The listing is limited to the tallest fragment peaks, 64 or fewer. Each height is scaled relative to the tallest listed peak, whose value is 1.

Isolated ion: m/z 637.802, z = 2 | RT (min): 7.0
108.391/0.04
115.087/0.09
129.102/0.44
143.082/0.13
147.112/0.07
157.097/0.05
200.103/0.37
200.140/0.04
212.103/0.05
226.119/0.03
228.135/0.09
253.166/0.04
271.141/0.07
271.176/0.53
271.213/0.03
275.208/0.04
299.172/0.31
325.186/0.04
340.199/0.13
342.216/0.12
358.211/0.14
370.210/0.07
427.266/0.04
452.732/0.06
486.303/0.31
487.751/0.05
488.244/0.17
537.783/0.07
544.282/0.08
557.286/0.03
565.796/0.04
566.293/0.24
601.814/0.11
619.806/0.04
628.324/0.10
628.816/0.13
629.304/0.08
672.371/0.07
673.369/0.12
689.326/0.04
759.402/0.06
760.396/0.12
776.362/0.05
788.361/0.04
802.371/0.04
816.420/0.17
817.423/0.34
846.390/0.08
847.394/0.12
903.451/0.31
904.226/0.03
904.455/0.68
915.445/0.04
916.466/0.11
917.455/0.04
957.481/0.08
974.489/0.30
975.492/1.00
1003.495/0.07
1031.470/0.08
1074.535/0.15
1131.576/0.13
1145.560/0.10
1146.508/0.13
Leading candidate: KDGATEEPNGTR (prob. 90%)
PTMs: none
Formula: C50H83N17O22
Calculated monoisotopic mass: 1273.5899 Da
Source protein: DNA topoisomerase (ATP-hydrolyzing) (Amuc_1194, B2URD4)
Protein positions: 150-161
Protein's organism: Akkermansia muciniphila
Measured neutral mass: 1273.589 Da
Residues the ladder does not order: G3-T5, P8-R12
Identified fragments: 226.119 = b2-H2O, 544.282 = y5, 802.371 = y7, 1031.470 = y10, 1146.508 = y11
Likely interfering peptide: AAGVASGSGEPNKK (2+), giving 143.082 = b2, 147.112 = y1, 200.103 = b3, 275.208 = y2, 299.172 = b4, 370.210 = b5, 486.303 = y4, 672.371 = y6, 759.402 = y7, 816.420 = y8, 903.451 = y9, 974.489 = y10

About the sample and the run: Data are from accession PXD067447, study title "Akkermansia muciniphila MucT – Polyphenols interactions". Biological source: Akkermansia muciniphila ATCC BAA-835. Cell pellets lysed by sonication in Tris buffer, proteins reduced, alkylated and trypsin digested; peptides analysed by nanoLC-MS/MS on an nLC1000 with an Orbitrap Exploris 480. The sample: strain: MucT (ATCC BAA-835); material: cells; medium: basal medium; treatment: vehicle control; time: 21 h. Digestion enzyme: trypsin. The fragmentation method was HCD, and the measurements were made on Orbitrap Exploris 480.